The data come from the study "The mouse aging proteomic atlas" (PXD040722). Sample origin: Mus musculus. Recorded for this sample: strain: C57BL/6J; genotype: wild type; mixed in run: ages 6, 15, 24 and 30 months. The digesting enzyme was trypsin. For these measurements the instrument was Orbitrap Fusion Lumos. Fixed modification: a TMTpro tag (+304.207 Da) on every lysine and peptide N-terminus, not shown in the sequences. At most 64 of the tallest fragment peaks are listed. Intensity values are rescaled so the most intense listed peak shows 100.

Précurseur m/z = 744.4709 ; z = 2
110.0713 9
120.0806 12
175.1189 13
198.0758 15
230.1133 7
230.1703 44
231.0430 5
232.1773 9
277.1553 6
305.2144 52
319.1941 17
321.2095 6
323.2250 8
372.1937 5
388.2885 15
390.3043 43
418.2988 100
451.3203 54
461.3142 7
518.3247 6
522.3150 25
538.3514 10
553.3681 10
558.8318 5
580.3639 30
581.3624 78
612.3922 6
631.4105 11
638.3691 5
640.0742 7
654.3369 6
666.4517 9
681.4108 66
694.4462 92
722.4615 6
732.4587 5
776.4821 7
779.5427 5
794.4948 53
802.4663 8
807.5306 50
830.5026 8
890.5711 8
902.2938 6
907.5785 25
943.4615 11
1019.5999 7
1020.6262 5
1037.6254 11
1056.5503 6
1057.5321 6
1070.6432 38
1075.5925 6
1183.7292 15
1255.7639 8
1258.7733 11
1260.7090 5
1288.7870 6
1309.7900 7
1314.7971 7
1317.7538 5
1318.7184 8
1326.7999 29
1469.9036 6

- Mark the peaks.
  451.3203 is y1 +K | 580.3639 is y2 +E | 681.4108 is y3 +T | 794.4948 is y4 +L | 907.5785 is y5 +L | 1070.6432 is y6 +Y | 418.2988 is b1 +L | 581.3624 is b2 +Y | 694.4462 is b3 +L | 807.5306 is b4 +L | 1037.6254 is b6 +TE | 776.4821 is y4-H2O | 890.5711 is b5-H2O | 390.3043 is a1 | 553.3681 is a2 | 666.4517 is a3 | 277.1553 is int(YL) | 305.2144 is whole tag

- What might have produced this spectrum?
  LYLLTEK
Match confidence: high

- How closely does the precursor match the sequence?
  +1.1 ppm, based on a calculated m/z of 744.4701.

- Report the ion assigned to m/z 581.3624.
  The annotation at m/z 581.3624 is b2, which stands for the first 2 residues (LY), charge 1+.

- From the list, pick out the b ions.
  b1, b2, b3, b4 and b6.